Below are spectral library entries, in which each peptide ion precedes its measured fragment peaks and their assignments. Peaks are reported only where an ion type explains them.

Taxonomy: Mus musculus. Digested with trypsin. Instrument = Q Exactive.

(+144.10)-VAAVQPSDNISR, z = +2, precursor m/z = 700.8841
```text
112.087 (8) "imm R-NH3"
145.108 (41) "intact tag"
158.092 (17) "y1-NH3"
175.119 (100) "y1"
216.183 (8) "a1"
244.178 (18) "b1"
315.215 (19) "b2"
325.186 (9) "internal VQP"
386.252 (63) "b3"
414.162 (8) "internal PSDN"
457.324 (9) "a4"
485.320 (16) "b4"
489.278 (46) "y4"
613.379 (8) "b5"
788.388 (47) "y7"
898.434 (10) "y8-H2O"
899.424 (14) "y8-NH3"
916.446 (14) "y8"
1015.519 (24) "y9"
1086.554 (17) "y10"
1157.589 (27) "y11"
```
Probability correct: 0.99

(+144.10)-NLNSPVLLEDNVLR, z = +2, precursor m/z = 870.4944
```text
145.108 (51) "intact tag"
158.092 (9) "y1-NH3"
169.133 (12) "internal PV-CO"
175.119 (72) "y1"
185.092 (8) "internal SP"
197.128 (12) "internal PV"
231.157 (16) "a1"
259.152 (74) "b1"
271.176 (10) "y2-NH3"
288.203 (8) "y2"
310.212 (11) "internal PVL"
344.241 (18) "a2"
372.237 (25) "b2"
458.284 (10) "a3"
484.288 (16) "y4-NH3"
486.280 (46) "b3"
501.314 (100) "y4"
545.317 (9) "a4"
555.300 (15) "b4-H2O"
573.307 (22) "b4"
616.341 (30) "y5"
745.386 (17) "y6"
752.407 (8) "b6-NH3"
769.431 (14) "b6"
858.468 (23) "y7"
882.516 (8) "b7"
971.553 (27) "y8"
1070.615 (10) "y9"
1167.672 (88) "y10"
1254.707 (30) "y11"
1368.751 (26) "y12"
```
Probability correct: 0.99

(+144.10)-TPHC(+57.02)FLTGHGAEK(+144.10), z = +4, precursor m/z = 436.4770
```text
110.071 (100) "imm H"
120.081 (18) "imm F"
133.043 (25) "imm C(cam)"
145.108 (10) "intact tag"
167.093 (7) "internal GH-CO"
195.088 (10) "internal GH"
207.124 (19) "internal PH-CO"
218.162 (7) "a1"
235.119 (7) "internal PH"
240.638 (11) "b3^2"
246.157 (11) "b1"
252.109 (2) "internal GHG"
272.160 (3) "internal LTG"
280.111 (22) "internal C(+57.02)F-CO"
291.215 (37) "y1"
296.135 (4) "internal TGH"
308.106 (8) "internal C(+57.02)F"
320.653 (31) "b4^2"
343.191 (17) "y5^2"
371.702 (4) "y6^2"
394.187 (16) "b5^2"
402.247 (13) "y2-H2O"
413.221 (3) "y7-H2O^2"
420.257 (19) "y2"
421.191 (3) "internal C(+57.02)FL"
422.225 (6) "y7^2"
450.729 (3) "b6^2"
452.274 (10) "a3"
478.769 (3) "y8^2"
480.269 (20) "b3"
491.294 (17) "y3"
492.248 (5) "b7-H2O^2"
529.764 (5) "b8^2"
548.316 (61) "y4"
640.299 (4) "b4"
685.376 (6) "y5"
742.397 (7) "y6"
787.368 (2) "b5"
843.445 (6) "y7"
```
Probability correct: 0.99

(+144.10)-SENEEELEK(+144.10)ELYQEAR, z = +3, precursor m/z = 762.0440
```text
102.055 (12) "imm E"
136.076 (51) "imm Y"
145.109 (83) "intact tag"
158.092 (24) "y1-NH3"
175.119 (100) "y1"
204.146 (15) "a1"
229.129 (12) "y2-NH3"
232.141 (21) "b1"
246.156 (83) "y2"
361.184 (11) "b2"
375.198 (9) "y3"
402.246 (16) "internal EK(+144.10)"
475.227 (24) "b3"
503.253 (12) "y4"
531.290 (14) "internal EK(+144.10)E"
590.826 (19) "y8^2"
604.270 (27) "b4"
666.321 (21) "y5"
688.843 (13) "b9^2"
711.886 (12) "y10^2"
733.311 (28) "b5"
753.365 (30) "b10^2"
779.401 (27) "y6"
862.353 (29) "b6"
891.437 (10) "b12^2"
908.446 (28) "y7"
1180.640 (12) "y8"
1309.689 (14) "y9"
```
Probability correct: 0.99